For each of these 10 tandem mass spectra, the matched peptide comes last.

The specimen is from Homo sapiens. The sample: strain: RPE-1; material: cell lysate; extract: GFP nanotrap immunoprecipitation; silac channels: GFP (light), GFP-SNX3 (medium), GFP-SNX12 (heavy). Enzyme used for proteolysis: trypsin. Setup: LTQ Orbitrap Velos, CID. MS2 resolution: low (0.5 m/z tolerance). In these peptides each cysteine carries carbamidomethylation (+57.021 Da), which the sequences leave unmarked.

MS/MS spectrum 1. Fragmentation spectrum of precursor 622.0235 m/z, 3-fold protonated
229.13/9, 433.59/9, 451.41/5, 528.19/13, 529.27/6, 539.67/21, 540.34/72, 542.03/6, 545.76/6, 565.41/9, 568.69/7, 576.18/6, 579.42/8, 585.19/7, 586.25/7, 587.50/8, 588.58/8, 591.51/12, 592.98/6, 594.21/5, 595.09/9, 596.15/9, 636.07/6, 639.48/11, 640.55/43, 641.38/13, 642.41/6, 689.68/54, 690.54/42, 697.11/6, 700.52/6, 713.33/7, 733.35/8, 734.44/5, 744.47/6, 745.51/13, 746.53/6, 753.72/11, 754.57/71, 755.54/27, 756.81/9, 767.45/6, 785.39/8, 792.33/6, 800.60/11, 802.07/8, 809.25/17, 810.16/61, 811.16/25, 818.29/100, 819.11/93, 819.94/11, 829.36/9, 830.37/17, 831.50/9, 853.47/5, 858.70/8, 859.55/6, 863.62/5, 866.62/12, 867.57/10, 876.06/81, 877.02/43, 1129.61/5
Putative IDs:
- LDQEVAEVDK(+4)NIELLK(+4): almost certain
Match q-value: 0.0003; Neutral mass: 1863.049 Da
Ion assignments:
818.29,y14²⁺
876.06,y15²⁺
540.34,y9²⁺
754.57,y13²⁺
689.68,y12²⁺
640.55,y11²⁺
745.51,y13-H2O²⁺
433.59,y7²⁺ or b8-H2O²⁺
229.13,b2
785.39,b7
733.35,y6
585.19,b5
767.45,b7-H2O
744.47,b13²⁺

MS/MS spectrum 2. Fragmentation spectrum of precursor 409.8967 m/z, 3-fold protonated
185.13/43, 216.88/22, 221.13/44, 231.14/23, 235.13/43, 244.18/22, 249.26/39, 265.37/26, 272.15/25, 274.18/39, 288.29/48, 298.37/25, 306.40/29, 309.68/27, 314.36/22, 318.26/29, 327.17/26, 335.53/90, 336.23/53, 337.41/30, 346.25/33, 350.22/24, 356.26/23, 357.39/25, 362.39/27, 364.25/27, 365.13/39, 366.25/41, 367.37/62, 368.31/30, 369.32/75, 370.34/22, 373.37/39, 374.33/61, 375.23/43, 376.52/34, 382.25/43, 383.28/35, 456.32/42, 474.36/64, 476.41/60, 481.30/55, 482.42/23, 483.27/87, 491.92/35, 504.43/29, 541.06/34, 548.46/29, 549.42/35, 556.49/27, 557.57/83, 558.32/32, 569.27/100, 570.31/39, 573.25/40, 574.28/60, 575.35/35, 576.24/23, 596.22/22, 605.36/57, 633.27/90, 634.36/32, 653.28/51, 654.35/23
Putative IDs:
- IK(+4)TEVGDNWR(+6): almost certain
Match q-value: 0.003; Neutral mass: 1226.668 Da
Ion assignments:
367.37,y2
374.33,b7²⁺
476.41,b4
481.30,y3
653.28,y5
288.29,b5²⁺
491.92,y8²⁺
327.17,y5²⁺
350.22,y2-NH3
654.35,y5 isotope
482.42,y3 isotope
596.22,y4

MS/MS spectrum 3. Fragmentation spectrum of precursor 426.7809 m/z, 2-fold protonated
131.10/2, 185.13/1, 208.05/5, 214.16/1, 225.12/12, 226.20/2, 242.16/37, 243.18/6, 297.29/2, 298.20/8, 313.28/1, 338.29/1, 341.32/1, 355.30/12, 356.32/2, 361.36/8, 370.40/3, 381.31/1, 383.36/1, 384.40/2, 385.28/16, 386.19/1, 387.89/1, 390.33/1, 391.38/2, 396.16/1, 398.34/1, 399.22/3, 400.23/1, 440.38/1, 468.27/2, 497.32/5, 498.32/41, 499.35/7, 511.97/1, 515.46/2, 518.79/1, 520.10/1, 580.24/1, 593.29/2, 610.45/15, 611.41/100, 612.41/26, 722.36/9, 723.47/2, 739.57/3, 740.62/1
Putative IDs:
- LQILSLR(+10): almost certain
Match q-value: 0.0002; Neutral mass: 851.547 Da
Ion assignments:
611.41,y5
498.32,y4
242.16,b2
612.41,y5 isotope
385.28,y3
355.30,b3
225.12,b2-NH3
722.36,y6-NH3
361.36,y6-H2O²⁺
298.20,y2
499.35,y4 isotope
370.40,y6²⁺
739.57,y6
356.32,b3 isotope
723.47,y6-NH3 isotope
386.19,y3 isotope
740.62,y6 isotope

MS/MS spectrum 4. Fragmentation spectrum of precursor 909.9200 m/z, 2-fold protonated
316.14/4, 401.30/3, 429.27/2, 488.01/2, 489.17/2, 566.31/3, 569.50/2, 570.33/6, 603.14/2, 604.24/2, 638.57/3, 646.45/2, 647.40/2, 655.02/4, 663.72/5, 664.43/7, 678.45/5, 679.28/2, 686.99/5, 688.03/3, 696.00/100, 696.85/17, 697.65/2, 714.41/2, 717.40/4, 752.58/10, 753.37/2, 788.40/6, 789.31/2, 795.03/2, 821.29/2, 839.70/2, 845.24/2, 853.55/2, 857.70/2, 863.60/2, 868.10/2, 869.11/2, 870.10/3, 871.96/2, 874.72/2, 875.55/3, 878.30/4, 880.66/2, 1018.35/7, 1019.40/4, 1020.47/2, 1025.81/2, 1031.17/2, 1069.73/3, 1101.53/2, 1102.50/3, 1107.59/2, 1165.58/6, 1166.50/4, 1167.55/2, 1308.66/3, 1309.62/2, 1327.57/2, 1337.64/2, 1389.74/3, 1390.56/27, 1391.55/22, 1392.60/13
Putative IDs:
- AEDIPQM(ox)DDAFSQTVK(+8): almost certain
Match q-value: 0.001; Neutral mass: 1817.825 Da
Ion assignments:
696.00,y12²⁺
1390.56,y12
1391.55,y12 isotope
752.58,y13²⁺
788.40,y7
570.33,y5
1165.58,y10
316.14,b3
717.40,y6
1166.50,y10 isotope
1102.50,b10
401.30,a4
429.27,b4
789.31,y7 isotope
647.40,y11²⁺

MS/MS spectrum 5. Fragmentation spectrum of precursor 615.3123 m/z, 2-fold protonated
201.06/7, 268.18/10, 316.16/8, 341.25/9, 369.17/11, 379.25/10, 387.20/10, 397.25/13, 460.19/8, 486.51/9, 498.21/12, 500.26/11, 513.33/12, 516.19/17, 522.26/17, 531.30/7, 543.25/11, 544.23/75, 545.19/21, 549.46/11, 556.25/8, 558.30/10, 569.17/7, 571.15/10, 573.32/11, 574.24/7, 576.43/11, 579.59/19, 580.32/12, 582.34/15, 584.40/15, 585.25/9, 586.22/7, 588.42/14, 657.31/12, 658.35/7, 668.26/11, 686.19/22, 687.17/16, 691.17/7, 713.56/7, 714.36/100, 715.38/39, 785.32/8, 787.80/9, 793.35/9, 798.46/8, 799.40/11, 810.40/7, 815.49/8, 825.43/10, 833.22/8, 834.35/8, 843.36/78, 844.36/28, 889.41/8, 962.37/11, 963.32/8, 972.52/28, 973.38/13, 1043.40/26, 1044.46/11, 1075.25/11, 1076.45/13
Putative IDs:
- ADAEEGIFEIK(+8): almost certain
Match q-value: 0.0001; Neutral mass: 1228.610 Da
Ion assignments:
714.36,y6
843.36,y7
544.23,y4
715.38,y6 isotope
844.36,y7 isotope
972.52,y8
1043.40,y9
686.19,b7
545.19,y4 isotope
516.19,b5
522.26,y9²⁺
397.25,y3
973.38,y8 isotope
657.31,y5
498.21,b5-H2O
573.32,b6
1075.25,b10
369.17,b4-H2O
668.26,b7-H2O
1044.46,y9 isotope
962.37,b9
387.20,b4
268.18,y2
825.43,y7-H2O
379.25,y3-H2O
833.22,b8
963.32,b9 isotope

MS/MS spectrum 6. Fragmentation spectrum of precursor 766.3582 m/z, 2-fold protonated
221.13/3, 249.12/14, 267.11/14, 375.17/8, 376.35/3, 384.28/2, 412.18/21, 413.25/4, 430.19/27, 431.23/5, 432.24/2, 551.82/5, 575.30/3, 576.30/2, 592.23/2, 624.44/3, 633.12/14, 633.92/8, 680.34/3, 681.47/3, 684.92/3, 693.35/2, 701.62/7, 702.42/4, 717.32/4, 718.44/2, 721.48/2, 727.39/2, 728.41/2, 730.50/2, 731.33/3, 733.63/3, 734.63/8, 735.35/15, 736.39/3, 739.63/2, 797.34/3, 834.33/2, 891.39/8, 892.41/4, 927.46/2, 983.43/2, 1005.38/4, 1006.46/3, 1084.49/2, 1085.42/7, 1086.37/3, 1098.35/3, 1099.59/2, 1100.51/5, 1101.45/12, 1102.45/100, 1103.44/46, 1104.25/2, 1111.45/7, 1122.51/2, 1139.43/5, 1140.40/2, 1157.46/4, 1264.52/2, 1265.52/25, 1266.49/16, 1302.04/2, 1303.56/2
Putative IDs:
- EHYPNGVCTVYGK(+8): almost certain
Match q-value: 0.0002; Neutral mass: 1530.702 Da
Ion assignments:
1102.45,y10
1103.44,y10 isotope
430.19,b3
1265.52,y11
412.18,b3-H2O
1266.49,y11 isotope
735.35,y6
633.12,y11²⁺
249.12,b2-H2O
267.11,b2
891.39,y8
375.17,y3
1085.42,y10-NH3
431.23,b3 isotope
551.82,y10²⁺
1139.43,b10-H2O
413.25,b3-H2O isotope
1005.38,y9
717.32,y6-H2O
1157.46,b10
892.41,y8 isotope
797.34,b7
1086.37,y10-NH3 isotope
575.30,y5
736.39,y6 isotope
376.35,y3 isotope
1006.46,y9 isotope
1084.49,y10-H2O
1303.56,b11-NH3
834.33,y7
718.44,y6-H2O isotope

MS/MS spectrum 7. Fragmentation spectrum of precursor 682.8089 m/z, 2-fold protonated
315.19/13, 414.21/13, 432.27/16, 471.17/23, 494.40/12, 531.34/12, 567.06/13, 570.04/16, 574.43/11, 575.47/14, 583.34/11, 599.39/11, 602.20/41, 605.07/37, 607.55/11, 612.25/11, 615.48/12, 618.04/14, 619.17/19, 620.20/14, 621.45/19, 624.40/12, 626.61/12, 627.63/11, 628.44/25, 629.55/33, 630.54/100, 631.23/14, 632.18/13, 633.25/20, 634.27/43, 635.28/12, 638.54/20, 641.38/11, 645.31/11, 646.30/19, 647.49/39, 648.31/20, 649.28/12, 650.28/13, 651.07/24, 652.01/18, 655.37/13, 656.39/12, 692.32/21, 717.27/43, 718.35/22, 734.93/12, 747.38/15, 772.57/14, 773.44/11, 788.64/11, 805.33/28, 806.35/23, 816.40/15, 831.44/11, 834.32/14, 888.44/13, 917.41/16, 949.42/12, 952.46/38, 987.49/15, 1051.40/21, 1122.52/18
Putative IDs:
- VDSNDSLYGGDSK(+8): highly likely
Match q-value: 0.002; Neutral mass: 1363.603 Da
Ion assignments:
634.27,y6
471.17,y5
816.40,y8-H2O
747.38,y7
834.32,y8
618.04,b6
414.21,y4
531.34,b5
949.42,y9
635.28,y6 isotope

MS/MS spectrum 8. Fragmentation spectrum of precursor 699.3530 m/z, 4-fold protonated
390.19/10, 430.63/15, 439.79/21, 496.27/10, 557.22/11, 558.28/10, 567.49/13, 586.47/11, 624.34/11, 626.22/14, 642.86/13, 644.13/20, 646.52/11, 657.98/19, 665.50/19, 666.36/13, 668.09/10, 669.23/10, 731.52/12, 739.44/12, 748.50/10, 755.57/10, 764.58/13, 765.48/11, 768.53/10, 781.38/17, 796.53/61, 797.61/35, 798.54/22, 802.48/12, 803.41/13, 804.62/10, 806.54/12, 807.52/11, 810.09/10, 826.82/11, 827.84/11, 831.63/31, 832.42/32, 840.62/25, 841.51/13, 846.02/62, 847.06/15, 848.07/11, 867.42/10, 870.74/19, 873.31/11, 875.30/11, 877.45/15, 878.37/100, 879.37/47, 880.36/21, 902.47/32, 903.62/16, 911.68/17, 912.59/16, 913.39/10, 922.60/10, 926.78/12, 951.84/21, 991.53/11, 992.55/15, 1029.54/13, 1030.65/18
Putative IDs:
- M(ox)EIVDHALHALTDEVIIPHSGWER(+10): almost certain
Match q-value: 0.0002; Neutral mass: 2793.383 Da
Ion assignments:
878.37,y7
846.02,b15²⁺
796.53,b14²⁺
879.37,y7 isotope
902.47,b16²⁺
831.63,y14²⁺
644.13,y5
781.38,y6
991.53,y8
557.22,y4
390.19,b3

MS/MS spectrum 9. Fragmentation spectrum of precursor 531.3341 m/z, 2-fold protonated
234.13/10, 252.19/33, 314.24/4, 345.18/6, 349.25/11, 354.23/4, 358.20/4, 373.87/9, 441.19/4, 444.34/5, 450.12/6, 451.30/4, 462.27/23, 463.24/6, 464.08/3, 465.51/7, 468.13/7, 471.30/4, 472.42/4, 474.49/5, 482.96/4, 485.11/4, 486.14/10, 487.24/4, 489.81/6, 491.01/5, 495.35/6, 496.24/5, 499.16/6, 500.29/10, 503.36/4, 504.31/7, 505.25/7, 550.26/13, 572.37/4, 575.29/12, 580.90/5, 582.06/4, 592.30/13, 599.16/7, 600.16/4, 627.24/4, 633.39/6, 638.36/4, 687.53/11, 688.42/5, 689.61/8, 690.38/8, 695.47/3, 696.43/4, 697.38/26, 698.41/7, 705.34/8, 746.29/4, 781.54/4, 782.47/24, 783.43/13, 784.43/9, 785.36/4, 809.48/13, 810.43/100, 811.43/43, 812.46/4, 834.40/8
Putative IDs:
- R(+10)LAAQFIPK(+8): highly likely
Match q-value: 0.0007; Neutral mass: 1060.654 Da
Ion assignments:
810.43,b7
811.43,b7 isotope
252.19,y2 or a2
697.38,b6
782.47,y7
783.43,y7 isotope
550.26,b5
349.25,b6²⁺
234.13,y2-H2O
698.41,b6 isotope

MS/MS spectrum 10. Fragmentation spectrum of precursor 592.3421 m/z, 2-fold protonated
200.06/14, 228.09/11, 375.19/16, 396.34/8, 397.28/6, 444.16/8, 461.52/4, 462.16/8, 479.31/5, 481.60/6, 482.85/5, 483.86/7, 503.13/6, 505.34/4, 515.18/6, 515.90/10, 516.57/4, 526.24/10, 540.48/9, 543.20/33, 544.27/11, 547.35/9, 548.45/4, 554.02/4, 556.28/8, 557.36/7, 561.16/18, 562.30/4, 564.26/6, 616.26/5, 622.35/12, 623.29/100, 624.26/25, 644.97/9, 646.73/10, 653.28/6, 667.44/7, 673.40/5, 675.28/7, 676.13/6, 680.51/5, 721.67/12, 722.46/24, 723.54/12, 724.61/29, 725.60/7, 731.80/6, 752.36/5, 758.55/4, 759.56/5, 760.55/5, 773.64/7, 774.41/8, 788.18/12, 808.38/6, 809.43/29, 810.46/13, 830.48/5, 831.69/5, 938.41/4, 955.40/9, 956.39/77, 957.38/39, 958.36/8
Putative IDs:
- NIFSVPEIVR(+10): almost certain
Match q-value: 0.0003; Neutral mass: 1182.670 Da
Ion assignments:
623.29,y5
956.39,y8
957.38,y8 isotope
543.20,b5-H2O
809.43,y7
624.26,y5 isotope
722.46,y6
561.16,b5
375.19,b3
200.06,a2
810.46,y7 isotope
723.54,y6 isotope
544.27,b5-H2O isotope
228.09,b2
526.24,y4
444.16,b4-H2O
396.34,y7-H2O²⁺
462.16,b4
938.41,y8-H2O
562.30,b5 isotope